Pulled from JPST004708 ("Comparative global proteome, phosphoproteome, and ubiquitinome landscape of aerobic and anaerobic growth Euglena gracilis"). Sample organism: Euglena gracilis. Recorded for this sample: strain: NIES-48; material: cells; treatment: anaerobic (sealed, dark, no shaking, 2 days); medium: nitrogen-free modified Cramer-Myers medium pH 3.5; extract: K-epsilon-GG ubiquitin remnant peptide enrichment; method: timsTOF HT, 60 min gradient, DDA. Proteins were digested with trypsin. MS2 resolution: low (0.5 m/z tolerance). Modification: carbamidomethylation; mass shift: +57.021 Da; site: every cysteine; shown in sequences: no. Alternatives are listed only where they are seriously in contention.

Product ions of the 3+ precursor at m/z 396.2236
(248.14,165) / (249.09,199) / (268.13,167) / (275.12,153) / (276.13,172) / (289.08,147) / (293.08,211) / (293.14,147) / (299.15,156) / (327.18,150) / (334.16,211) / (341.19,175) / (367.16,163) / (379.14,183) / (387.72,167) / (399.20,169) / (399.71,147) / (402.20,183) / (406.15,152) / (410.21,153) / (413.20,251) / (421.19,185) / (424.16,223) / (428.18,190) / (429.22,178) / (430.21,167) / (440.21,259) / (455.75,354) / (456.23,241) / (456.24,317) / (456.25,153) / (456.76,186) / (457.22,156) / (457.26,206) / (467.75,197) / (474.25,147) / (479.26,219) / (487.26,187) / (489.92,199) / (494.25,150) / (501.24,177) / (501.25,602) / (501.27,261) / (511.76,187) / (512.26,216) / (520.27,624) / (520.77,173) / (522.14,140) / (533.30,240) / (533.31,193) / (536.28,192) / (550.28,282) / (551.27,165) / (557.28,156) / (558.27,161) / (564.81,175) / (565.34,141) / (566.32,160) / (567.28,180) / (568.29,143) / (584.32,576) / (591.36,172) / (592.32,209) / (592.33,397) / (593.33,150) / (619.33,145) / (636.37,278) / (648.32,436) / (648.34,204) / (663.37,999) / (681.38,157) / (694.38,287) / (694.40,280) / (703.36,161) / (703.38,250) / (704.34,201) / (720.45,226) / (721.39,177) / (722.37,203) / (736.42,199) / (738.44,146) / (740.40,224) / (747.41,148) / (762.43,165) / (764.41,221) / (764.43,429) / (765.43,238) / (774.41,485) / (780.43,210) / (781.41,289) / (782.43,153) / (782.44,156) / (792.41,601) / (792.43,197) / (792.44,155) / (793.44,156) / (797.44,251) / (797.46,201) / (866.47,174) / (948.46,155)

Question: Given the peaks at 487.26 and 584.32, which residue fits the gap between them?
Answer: The match is proline (P): gap 97.06, residue mass 97.05.

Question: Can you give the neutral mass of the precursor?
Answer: (m/z − 1.00728) × 3 = 1185.649 Da.

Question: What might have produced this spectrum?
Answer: FELGRPPAATK
Match confidence: confident

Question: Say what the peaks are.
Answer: y2 = 248.14 | y5 = 487.26 | y6 = 584.32 | y7 = 740.40 | y9²⁺ = 455.75 | y10²⁺ = 520.27 | a2 = 249.09 | y8²⁺ or b7²⁺ = 399.20 | y8 or b7 = 797.44

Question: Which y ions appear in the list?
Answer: y2, y5, y6, y7, y9 and y10.

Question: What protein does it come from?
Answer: 40S ribosomal protein S8 (A0A7L5NU62), residues 27 to 37.

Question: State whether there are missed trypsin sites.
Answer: No missed sites.